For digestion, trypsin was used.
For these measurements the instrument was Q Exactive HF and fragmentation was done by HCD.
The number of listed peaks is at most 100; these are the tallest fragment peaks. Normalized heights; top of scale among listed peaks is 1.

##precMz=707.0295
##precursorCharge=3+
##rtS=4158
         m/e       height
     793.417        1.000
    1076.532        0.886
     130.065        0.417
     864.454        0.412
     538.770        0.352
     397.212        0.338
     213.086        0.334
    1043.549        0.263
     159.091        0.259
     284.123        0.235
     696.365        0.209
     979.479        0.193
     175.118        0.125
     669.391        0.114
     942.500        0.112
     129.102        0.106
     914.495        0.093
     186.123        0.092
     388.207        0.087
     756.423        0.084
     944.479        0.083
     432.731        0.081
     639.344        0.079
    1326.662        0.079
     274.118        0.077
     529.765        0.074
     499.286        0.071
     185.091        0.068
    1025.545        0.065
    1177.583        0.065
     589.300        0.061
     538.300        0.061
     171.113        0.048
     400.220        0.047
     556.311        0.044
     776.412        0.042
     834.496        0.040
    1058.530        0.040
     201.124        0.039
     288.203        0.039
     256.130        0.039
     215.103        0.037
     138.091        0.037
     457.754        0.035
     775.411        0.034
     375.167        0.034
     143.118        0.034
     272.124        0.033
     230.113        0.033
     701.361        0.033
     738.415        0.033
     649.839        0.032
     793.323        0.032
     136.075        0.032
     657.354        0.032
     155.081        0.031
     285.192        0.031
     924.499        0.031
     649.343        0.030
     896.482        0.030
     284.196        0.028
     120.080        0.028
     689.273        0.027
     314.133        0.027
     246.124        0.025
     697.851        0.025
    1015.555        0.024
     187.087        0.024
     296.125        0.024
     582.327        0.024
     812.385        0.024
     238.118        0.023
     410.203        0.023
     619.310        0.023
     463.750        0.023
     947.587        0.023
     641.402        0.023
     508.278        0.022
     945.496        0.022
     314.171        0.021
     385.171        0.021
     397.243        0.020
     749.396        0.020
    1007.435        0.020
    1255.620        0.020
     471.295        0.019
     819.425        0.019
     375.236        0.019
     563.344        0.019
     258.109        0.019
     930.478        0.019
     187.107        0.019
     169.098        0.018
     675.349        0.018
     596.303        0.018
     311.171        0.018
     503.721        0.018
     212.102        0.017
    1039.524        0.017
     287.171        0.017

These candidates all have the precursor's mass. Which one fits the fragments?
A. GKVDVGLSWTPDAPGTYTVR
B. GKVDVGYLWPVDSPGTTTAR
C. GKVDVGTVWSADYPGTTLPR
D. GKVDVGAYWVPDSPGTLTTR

The answer is A, GKVDVGLSWTPDAPGTYTVR. Ion matches (b and y): 25 for A, 6 for B, 11 for C and 7 for D.

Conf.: 0.99
Annotation: 136.075 is immonium Y; 143.118 is int(GL-CO); 155.081 is int(PG); 159.091 is immonium W; 169.098 is b2-NH3+; 171.113 is int(GL); 175.118 is y1+; 185.091 is int(PD-CO); 186.123 is b2+; 187.107 is int(VD-CO); 201.124 is int(LS); 213.086 is int(PD); 215.103 is int(VD); 238.118 is int(PGT-H2O); 246.124 is int(SW-CO); 256.130 is int(PGT); 272.124 is int(DVG); 274.118 is int(SW); 284.123 is int(PDA); 285.192 is b3+; 296.125 is int(TPD-H2O); 311.171 is y5-H2O++; 314.133 is int(TPD); 314.171 is int(VDV); 375.167 is int(SWT); 375.236 is y3+; 385.171 is int(TPDA); 388.207 is y7-H2O++; 397.212 is y7++; 400.220 is b4+; 432.731 is y8++; 499.286 is b5+; 529.765 is y10-H2O++; 538.300 is y4+; 538.770 is y10++; 556.311 is b6+; 589.300 is y11++; 619.310 is b12-H2O++; 639.344 is y5+; 669.391 is b7+; 696.365 is y6+; 701.361 is prec-NH3+++; 738.415 is b8-H2O+; 756.423 is b8+; 775.411 is y7-H2O+; 793.417 is y7+; 864.454 is y8+; 924.499 is b9-H2O+; 942.500 is b9+; 979.479 is y9+; 1015.555 is a10+; 1025.545 is b10-H2O+; 1043.549 is b10+; 1058.530 is y10-H2O+; 1076.532 is y10+; 1177.583 is y11+; 1255.620 is b12+; 1326.662 is b13+